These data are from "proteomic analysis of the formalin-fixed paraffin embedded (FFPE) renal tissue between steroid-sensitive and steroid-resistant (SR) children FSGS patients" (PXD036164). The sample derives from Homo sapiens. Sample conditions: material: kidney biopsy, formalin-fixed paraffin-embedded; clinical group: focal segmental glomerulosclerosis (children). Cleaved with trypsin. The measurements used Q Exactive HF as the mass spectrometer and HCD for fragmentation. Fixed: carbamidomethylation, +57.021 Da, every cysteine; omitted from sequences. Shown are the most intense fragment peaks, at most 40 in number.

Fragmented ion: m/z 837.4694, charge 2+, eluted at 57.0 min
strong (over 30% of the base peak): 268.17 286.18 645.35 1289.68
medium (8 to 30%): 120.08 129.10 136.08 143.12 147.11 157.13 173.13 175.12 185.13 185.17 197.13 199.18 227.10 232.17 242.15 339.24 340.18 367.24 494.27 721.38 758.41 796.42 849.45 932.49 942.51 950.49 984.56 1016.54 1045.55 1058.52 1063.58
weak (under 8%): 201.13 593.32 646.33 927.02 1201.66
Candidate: unassigned
Neutral mass: 1672.924 Da